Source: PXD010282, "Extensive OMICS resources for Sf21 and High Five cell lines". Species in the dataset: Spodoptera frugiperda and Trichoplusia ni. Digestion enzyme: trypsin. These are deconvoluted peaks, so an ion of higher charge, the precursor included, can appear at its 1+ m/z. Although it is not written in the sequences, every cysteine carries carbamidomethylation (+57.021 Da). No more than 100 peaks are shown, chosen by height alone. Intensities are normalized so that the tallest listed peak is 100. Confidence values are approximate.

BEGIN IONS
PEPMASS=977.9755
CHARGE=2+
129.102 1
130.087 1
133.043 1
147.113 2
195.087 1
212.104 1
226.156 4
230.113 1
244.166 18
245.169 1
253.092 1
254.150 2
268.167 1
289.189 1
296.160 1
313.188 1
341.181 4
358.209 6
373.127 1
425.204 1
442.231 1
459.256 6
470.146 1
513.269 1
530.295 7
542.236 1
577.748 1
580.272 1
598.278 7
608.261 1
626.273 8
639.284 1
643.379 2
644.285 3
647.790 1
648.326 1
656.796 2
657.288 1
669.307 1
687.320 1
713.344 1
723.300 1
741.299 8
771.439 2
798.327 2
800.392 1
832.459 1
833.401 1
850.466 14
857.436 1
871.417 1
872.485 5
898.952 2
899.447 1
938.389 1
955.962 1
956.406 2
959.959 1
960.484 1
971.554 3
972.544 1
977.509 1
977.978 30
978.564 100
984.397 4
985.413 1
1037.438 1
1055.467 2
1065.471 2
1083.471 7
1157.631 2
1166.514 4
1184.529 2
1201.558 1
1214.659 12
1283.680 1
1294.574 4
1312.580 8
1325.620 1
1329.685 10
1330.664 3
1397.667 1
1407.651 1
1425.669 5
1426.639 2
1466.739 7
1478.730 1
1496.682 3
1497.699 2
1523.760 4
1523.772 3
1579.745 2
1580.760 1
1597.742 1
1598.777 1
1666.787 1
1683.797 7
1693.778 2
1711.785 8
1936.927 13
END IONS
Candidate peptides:
- GTLCGHN[Deamidated]GWVTQIATNPK (prob. 0.99)
Molecular formula: C84H131N25O27S
Calculated mass: 1953.9367 Da
Intensity explained: 59%
Bond coverage: 16 of 17
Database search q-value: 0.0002
Neutral mass: 1953.936 Da
Peak annotations: 129.102 [y1-H2O]; 130.087 [y1-NH3]; 133.043 [C(cam) immonium]; 147.113 [y1]; 195.087 [int. GH]; 212.104 [int. NP]; 226.156 [y2-H2O]; 230.113 [int. TQ]; 244.166 [y2]; 245.169 [y2 13C]; 253.092 [int. HN[Deamidated]]; 254.150 [b3-H2O]; 313.188 [int. QIA]; 341.181 [y3-NH3]; 358.209 [y3]; 442.231 [y4-NH3]; 459.256 [y4]; 470.146 [int. CGHN[Deamidated]]; 513.269 [y5-NH3]; 530.295 [y5]; 542.236 [b10^2]; 598.278 [a6]; 608.261 [b6-H2O]; 626.273 [b6]; 643.379 [y6]; 647.790 [b12-H2O^2]; 656.796 [b12^2]; 713.344 [b13^2]; 723.300 [b7-H2O]; 741.299 [b7]; 771.439 [y7]; 798.327 [b8]; 833.401 [y15-H2O^2]; 872.485 [y8]; 898.952 [y16^2]; 899.447 [y16^2 13C]; 956.406 [a9]; 971.554 [y9]; 977.978 [precursor^2]; 984.397 [b9]; 1065.471 [b10-H2O]; 1083.471 [b10]; 1157.631 [y10]; 1166.514 [b11-H2O]; 1184.529 [b11]; 1214.659 [y11]; 1294.574 [b12-H2O]; 1312.580 [b12]; 1329.685 [y12]; 1397.667 [a13]; 1407.651 [b13-H2O]; 1425.669 [b13]; 1466.739 [y13]; 1496.682 [b14]; 1523.760 [y14]; 1579.745 [b15-H2O]; 1580.760 [b15-H2O 13C]; 1597.742 [b15]; 1666.787 [y15-NH3]; 1683.797 [y15]; 1693.778 [b16-H2O]; 1711.785 [b16]